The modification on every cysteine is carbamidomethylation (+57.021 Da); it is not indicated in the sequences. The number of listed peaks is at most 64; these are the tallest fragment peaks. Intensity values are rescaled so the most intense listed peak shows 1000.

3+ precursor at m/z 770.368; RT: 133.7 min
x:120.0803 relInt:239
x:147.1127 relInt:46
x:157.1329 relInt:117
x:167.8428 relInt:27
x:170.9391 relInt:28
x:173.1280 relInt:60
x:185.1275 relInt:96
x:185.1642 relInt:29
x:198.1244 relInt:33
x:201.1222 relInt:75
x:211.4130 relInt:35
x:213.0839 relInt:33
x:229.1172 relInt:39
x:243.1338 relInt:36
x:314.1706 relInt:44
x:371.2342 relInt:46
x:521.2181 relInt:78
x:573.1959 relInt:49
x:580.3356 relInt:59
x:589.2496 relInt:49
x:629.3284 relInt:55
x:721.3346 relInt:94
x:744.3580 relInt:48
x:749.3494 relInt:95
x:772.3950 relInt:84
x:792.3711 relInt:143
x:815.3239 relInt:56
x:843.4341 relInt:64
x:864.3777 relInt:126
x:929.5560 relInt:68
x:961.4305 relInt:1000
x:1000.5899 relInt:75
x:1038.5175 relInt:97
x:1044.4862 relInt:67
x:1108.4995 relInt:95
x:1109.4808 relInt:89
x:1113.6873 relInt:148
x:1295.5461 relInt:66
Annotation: y1 = 147.1127 | y6 = 749.3494 | y7 = 864.3777 | y8 = 961.4305 | y9 = 1108.4995 | b2 = 185.1275 | b3 = 314.1706 | b7 = 772.3950 | a2 = 157.1329 | ID-28 internal = 201.1222 | ID internal = 229.1172 | LE internal = 243.1338 | PDAEC internal = 573.1959 | immonium F = 120.0803
Likeliest peptide: ALEMIDVIANMFPDAECELK (0.90)
Explained intensity: 58%
Bond coverage: 8 of 19
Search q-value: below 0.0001
Order not fixed by the main ion series: A1-L2, M4-V7, I8-M11, A15-L19

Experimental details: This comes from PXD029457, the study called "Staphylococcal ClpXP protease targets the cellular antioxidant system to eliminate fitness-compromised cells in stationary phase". Biological source: Staphylococcus aureus. Cleavage enzyme: trypsin. The instrument in this experiment was Orbitrap Fusion Lumos.